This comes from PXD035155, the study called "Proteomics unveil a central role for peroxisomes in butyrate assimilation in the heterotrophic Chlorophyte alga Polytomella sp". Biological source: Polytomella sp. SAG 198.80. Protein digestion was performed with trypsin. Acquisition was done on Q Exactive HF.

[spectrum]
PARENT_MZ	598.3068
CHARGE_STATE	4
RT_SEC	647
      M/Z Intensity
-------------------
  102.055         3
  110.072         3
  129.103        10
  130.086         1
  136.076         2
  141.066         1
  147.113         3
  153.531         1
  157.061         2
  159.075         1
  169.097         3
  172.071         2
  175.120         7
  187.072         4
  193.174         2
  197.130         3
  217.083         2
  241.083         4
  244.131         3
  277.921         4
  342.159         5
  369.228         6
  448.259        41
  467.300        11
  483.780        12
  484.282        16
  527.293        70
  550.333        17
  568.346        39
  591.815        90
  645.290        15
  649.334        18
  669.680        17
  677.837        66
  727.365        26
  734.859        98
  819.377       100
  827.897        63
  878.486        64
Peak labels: y1 +R at 175.120, y3 +PP at 369.228, y8^2 at 448.259, y9^2 +A at 483.780, y10^2 +S at 527.293, y11^2 +E at 591.815, y12^2 +D at 649.334, y13^2 +G at 677.837, y14^2 +N at 734.859, y16^2 +GE at 827.897, b5 at 467.300, b6 +T at 568.346, y8-NH3 at 878.486, y16-NH3^2 at 819.377, b6-H2O at 550.333, internal-SA-H2O at 141.066, internal-SA at 159.075, internal-PA at 169.097, internal-NG at 172.071, internal-GE at 187.072, internal-PV at 197.130, internal-ES at 217.083, internal-AAT at 244.131, E immonium at 102.055
Suggested sequence: KPVAATPAGENGDESAPTTARPPR
ID confidence: secure
Modified residues: none | Chemical formula: C100H164N32O36 | Precursor mass error: -0.2 ppm | Matched intensity: 87% | Source protein: Hyaluronan/mRNA-binding protein domain-containing protein (PPAR00522_LOCUS22063, A0A7S0YTE5) | Location: 90-113 | Neutral mass: 2389.198 Da